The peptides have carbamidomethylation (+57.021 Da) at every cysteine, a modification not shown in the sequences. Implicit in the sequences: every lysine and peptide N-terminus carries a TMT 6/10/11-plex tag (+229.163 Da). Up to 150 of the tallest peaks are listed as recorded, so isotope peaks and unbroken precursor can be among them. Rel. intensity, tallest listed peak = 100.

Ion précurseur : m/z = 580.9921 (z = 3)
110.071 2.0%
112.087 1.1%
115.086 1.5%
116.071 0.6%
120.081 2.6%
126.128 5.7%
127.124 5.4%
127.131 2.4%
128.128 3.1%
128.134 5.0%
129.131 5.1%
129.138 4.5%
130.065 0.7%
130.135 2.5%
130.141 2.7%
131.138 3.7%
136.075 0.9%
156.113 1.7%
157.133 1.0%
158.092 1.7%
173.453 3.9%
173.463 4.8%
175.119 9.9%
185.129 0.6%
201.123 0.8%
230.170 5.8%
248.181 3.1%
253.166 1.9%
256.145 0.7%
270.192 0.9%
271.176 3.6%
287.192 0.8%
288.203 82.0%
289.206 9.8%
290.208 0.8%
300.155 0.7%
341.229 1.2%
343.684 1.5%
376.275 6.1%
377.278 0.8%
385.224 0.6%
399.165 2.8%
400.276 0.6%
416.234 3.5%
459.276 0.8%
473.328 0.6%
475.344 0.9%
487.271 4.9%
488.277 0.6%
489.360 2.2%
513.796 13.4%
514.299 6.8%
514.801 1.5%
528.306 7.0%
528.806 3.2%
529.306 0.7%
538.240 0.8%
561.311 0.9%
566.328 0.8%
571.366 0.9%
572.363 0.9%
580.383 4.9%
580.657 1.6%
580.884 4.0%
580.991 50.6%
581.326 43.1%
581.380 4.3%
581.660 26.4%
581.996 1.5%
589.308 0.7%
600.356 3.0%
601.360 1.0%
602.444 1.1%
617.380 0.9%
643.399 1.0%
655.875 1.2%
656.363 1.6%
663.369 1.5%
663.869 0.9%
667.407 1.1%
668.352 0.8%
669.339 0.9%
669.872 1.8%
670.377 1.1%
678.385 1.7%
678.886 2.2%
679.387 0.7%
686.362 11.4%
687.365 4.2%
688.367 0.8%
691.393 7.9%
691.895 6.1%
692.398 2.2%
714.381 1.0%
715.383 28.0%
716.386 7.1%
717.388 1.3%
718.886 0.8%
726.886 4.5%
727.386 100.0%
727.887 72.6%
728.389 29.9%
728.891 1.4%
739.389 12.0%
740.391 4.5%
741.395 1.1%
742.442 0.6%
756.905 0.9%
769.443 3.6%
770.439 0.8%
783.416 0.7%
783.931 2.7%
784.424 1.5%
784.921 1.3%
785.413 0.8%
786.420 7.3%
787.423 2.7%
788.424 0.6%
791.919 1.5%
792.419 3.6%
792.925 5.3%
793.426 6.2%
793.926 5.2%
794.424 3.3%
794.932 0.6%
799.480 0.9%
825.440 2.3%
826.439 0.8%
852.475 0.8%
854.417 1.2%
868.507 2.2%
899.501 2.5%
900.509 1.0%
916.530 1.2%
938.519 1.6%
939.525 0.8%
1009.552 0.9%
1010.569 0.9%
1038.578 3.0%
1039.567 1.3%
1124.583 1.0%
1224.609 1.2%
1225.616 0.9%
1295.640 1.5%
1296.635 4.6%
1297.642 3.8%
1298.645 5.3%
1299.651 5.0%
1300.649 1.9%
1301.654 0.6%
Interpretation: GEALDALRPWDLR, 99%
Elemental formula: C75[13C]4H126N21[15N]O22
Monoisotopic mass: 1739.9522 Da
Precursor mass error: +1.3 ppm
Share of listed intensity explained: 78%
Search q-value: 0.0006
Ions assigned: 175.119 = y1, 288.203 = y2, 589.308 = y4, 686.362 = y5, 343.684 = y5^2, 513.796 = y8^2, 663.369 = y11^2, 287.192 = b1, 416.234 = b2, 487.271 = b3, 600.356 = b4, 715.383 = b5, 786.420 = b6, 899.501 = b7, 528.306 = b8^2, 669.872 = b10^2, 727.386 = b11^2, 783.931 = b12^2, 158.092 = y1-NH3, 270.192 = y2-H2O, 271.176 = y2-NH3, 385.224 = y3-H2O, 668.352 = y5-H2O, 669.339 = y5-NH3, 825.440 = y6-NH3, 938.519 = y7-NH3, 1009.552 = y8-NH3, 1124.583 = y9-NH3, 1038.578 = b8-NH3, 459.276 = a3, 572.363 = a4, 580.991 = prec^3, 157.133 = internal-AL-CO, 185.129 = internal-AL, 300.155 = internal-ALD, 341.229 = internal-ALR, 399.165 = internal-PWD, 112.087 = immonium R-NH3, 230.170 = whole tag, 126.128 = reporter ion, 127.124 = reporter ion, 127.131 = reporter ion, 128.128 = reporter ion, 128.134 = reporter ion, 129.131 = reporter ion, 129.138 = reporter ion, 130.135 = reporter ion, 130.141 = reporter ion, 131.138 = reporter ion, 289.206 = y2+i, 290.208 = y2+2i, 488.277 = b3+i, 514.299 = y8^2+i, 514.801 = y8^2+2i, 528.806 = b8^2+i, 529.306 = b8^2+2i, 581.326 = prec^3+i, 581.660 = prec^3+2i, 581.996 = prec^3+3i, 601.360 = b4+i, 663.869 = y11^2+i, 670.377 = b10^2+i, 687.365 = y5+i, 688.367 = y5+2i, 716.386 = b5+i, 717.388 = b5+2i, 727.887 = b11^2+i, 728.389 = b11^2+2i, 728.891 = b11^2+3i, 787.423 = b6+i, 788.424 = b6+2i, 826.439 = y6-NH3+i, 900.509 = b7+i, 939.525 = y7-NH3+i

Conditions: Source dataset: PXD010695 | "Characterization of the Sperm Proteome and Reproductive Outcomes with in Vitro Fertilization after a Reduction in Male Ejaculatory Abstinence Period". This sample is of Homo sapiens origin. Sample details: material: sperm from semen; clinical group: normal. Protein cleavage by trypsin. The mass spectrometer used was Orbitrap Fusion, with HCD as the fragmentation method.